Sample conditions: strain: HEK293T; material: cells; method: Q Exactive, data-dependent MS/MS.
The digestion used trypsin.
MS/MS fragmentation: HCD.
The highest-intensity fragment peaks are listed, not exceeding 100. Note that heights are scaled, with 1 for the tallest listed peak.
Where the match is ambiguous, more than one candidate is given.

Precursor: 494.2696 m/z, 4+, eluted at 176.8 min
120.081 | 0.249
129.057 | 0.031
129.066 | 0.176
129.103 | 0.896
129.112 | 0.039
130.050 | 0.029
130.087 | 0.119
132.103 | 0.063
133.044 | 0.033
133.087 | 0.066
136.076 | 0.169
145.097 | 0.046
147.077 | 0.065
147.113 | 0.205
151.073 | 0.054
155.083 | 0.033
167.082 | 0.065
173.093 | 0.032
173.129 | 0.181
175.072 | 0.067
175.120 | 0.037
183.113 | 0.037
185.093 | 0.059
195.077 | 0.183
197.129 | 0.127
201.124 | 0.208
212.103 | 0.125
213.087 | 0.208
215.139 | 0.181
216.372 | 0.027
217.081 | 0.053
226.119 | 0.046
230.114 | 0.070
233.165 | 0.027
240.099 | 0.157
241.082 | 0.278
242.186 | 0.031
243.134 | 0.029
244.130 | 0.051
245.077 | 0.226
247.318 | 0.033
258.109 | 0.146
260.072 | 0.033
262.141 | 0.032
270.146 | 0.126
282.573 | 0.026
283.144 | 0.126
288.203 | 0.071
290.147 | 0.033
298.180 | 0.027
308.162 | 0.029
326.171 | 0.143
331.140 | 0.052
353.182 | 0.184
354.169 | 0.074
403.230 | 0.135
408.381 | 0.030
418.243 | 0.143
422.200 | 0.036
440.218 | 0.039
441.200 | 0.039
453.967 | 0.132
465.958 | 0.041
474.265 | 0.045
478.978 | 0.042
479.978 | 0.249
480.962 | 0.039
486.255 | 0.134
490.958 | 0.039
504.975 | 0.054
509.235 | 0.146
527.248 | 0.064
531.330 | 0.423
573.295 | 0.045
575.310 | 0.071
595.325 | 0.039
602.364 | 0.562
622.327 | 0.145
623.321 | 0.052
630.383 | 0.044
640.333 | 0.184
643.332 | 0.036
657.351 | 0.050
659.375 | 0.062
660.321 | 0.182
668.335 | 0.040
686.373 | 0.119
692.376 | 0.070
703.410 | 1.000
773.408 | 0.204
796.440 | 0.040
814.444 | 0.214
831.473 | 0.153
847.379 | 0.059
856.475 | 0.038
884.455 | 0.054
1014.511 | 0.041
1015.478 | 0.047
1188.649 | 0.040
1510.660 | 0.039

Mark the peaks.
147.113 = y1+, 262.141 = y2+, 418.243 = y3+, 531.330 = y4+, 602.364 = y5+, 703.410 = y6+, 831.473 = y7+, 258.109 = b2+, 129.103 = y1-H2O+, 130.087 = y1-NH3+, 244.130 = y2-H2O+, 814.444 = y7-NH3+, 240.099 = b2-H2O+, 241.082 = b2-NH3+, 353.182 = b3-H2O+, 354.169 = b3-NH3+, 440.218 = b4-H2O+, 441.200 = b4-NH3+, 527.248 = b5-H2O+, 640.333 = b6-H2O+, 230.114 = a2+, 486.255 = int LKDE

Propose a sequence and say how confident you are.
QEISSLKDELQTALRDK
ID confidence: very strong, 99%

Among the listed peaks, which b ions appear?
b2.

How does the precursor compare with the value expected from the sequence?
The error is +3.2 ppm, given a calculated m/z of 494.2680.

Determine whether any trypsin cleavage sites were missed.
Missed sites: 2, after K7 and R15.